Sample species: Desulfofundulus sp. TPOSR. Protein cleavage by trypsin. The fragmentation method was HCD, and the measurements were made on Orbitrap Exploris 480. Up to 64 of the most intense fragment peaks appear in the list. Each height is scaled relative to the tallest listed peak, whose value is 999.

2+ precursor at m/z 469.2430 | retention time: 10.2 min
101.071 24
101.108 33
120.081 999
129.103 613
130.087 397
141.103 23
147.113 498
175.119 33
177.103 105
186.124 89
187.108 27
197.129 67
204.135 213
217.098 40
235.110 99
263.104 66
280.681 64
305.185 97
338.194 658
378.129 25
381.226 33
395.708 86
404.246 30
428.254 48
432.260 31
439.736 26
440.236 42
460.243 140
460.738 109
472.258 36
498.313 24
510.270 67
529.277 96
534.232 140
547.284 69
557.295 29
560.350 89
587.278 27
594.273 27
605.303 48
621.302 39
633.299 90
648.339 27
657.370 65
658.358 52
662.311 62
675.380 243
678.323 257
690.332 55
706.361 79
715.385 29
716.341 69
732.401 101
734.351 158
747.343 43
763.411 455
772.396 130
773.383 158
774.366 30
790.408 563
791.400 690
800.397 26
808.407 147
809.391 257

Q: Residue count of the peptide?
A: 8 amino acid residues.

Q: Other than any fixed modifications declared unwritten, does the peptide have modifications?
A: Nope.

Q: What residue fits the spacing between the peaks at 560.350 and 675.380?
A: The residue mass of aspartate (D) is 115.027, which matches the gap of 115.030.

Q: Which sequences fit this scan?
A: FDDRVTGK
Match confidence: high
Runners-up: n/a

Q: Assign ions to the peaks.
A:
immonium K 101.108
immonium F 120.081
y1-18 129.103
y1-17 130.087
y1 147.113
y2-18 186.124
y2-17 187.108
y2 204.135
a2 235.110
b2 263.104
y5(2+) 280.681
y3 305.185
y6(2+) 338.194
b3 378.129
y7(2+) 395.708
y4 404.246
prec-18(2+) 460.243
b4 534.232
y5 560.350
a5 605.303
b5 633.299
y6-18 657.370
y6-17 658.358
y6 675.380
b6-18 716.341
b6 734.351
y7-18 772.396
y7-17 773.383
y7 790.408

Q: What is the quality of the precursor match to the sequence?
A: m/z calculated: 469.2405. Resulting error: +5.3 ppm.

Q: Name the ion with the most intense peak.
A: Peak at m/z 120.081, assigned immonium F: the immonium ion of phenylalanine.

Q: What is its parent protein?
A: Acetolactate synthase (SAMN02745219_01101, A0A1M6E5D1, Desulfofundulus thermosubterraneus), residues 279 to 286; it is shared, with other genes numbering 2.